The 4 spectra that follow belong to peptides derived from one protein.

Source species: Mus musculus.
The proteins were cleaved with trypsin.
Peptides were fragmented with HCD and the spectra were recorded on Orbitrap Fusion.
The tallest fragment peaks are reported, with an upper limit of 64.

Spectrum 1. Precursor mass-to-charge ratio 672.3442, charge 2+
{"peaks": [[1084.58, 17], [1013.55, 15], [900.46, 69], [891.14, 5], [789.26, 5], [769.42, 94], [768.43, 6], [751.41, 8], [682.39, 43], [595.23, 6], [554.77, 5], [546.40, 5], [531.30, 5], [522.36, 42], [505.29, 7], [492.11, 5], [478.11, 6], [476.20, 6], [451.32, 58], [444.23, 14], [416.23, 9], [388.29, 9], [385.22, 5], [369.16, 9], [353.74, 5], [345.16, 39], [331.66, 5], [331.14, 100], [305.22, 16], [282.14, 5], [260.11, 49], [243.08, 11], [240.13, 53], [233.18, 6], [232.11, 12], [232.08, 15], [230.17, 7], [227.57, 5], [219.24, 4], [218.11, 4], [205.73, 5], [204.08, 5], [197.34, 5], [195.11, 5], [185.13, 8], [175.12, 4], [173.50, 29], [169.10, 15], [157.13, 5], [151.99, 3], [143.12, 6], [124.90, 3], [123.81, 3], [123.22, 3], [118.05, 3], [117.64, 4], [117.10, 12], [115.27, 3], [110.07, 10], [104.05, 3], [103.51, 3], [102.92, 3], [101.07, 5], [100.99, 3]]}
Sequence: VC(+57.02)ALMSC(+57.02)AK(+304.21) (secure)
Annotation: immonium M = 104.05, internal AL-CO = 157.13, internal AL = 185.13, internal C(+57.02)A-CO = 204.08, internal C(+57.02)A = 232.08, a2 = 232.11, b2 = 260.11, whole tag = 305.22, b3 = 331.14, internal C(+57.02)AL = 345.16, y4^2 = 385.22, a4 = 416.23, b4 = 444.23, y1 = 451.32, internal C(+57.02)ALM = 476.20, y2 = 522.36, y3 = 682.39, y4-H2O = 751.41, y4 = 769.42, y5 = 900.46, y6 = 1013.55, y7 = 1084.58

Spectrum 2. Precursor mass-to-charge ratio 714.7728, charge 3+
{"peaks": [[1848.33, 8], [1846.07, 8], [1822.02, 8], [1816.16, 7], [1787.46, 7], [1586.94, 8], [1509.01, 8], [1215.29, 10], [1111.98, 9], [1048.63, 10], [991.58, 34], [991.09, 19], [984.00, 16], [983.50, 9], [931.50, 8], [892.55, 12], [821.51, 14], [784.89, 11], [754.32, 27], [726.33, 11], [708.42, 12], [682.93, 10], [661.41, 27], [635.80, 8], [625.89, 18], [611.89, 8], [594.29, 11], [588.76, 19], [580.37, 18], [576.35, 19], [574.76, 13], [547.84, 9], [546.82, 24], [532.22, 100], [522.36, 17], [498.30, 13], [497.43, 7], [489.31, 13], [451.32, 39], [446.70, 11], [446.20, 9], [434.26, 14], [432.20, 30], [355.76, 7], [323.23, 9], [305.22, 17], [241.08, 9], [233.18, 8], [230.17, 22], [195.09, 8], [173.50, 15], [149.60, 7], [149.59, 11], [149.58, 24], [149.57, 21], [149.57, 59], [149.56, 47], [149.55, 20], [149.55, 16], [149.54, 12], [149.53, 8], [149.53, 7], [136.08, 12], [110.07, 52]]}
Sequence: (+304.21)-EK(+304.21)EVGVALQEK(+304.21) (secure)
Annotation: whole tag = 305.22, b1 = 434.26, y1 = 451.32, b3-H2O^2 = 489.31, b3^2 = 498.30, b4^2 = 547.84, b5^2 = 576.35, y2 = 580.37, b6^2 = 625.89, b7^2 = 661.41, y3 = 708.42, y4 = 821.51, y5 = 892.55, y7 = 1048.63

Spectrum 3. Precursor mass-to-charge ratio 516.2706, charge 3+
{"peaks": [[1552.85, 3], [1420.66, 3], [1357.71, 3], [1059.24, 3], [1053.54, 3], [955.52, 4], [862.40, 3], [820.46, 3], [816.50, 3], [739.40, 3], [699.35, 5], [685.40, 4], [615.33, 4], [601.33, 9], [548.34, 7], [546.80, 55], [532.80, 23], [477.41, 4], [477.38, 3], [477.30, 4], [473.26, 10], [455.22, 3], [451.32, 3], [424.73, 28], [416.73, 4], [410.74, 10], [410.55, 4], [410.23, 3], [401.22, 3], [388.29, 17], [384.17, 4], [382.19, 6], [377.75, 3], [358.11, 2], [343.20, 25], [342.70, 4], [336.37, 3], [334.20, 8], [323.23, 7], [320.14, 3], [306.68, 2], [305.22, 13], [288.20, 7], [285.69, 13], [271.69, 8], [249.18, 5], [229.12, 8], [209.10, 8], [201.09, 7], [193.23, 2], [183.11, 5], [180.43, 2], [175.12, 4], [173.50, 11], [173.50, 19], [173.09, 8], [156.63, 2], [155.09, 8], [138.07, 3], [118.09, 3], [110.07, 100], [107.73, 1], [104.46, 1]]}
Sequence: HK(+304.21)DYPFHAEV (secure)
Annotation: immonium H = 110.07, y1 = 118.09, internal AE-CO = 173.09, internal AE = 201.09, internal HA = 209.10, y2-H2O = 229.12, b2^2 = 285.69, whole tag = 305.22, b3-H2O^2 = 334.20, b3^2 = 343.20, internal PFH = 382.19, b4^2 = 424.73, y4 = 455.22, b5^2 = 473.26, b6^2 = 546.80, internal K(+304.21)D = 548.34, b7^2 = 615.33, b3 = 685.40, y6 = 699.35

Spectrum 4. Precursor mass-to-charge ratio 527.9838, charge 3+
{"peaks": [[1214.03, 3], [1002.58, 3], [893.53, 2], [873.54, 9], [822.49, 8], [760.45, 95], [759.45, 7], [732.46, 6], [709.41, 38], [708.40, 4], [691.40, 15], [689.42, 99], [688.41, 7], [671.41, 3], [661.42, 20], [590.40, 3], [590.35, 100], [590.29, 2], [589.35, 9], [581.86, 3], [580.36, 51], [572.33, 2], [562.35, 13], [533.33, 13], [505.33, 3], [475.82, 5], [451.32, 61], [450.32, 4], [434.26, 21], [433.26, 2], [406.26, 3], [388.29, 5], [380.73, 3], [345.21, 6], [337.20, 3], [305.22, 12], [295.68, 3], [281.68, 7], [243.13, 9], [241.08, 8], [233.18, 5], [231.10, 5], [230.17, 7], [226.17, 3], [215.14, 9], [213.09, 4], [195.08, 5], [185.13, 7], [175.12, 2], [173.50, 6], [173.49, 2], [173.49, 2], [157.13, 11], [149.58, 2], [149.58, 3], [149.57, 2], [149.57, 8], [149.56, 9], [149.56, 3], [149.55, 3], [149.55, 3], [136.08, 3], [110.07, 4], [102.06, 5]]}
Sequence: (+304.21)-EVGVALQ(+0.98)EK(+304.21) (secure)
Annotation: immonium E = 102.06, internal AL-CO = 157.13, internal AL = 185.13, internal LQ(+0.98)-CO = 215.14, y1^2 = 226.17, internal LQ(+0.98) = 243.13, y2-H2O^2 = 281.68, whole tag = 305.22, a1 = 406.26, b1 = 434.26, y1 = 451.32, a2 = 505.33, b2 = 533.33, a3 = 562.35, b3-H2O = 572.33, y2 = 580.36, b3 = 590.35, a4 = 661.42, b4-H2O = 671.41, b4 = 689.42, y3-H2O = 691.40, y3 = 709.41, a5 = 732.46, b5 = 760.45, y4 = 822.49, b6 = 873.54, y5 = 893.53, b7 = 1002.58

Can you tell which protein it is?
Aldo-keto reductase family 1 member B1 (Akr1b1, P45376).

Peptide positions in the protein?
EKEVGVALQEK (52-62), EVGVALQEK (54-62), VCALMSCAK (298-306), HKDYPFHAEV (307-316).

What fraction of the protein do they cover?
Of 316 residues, they cover 30 (9%).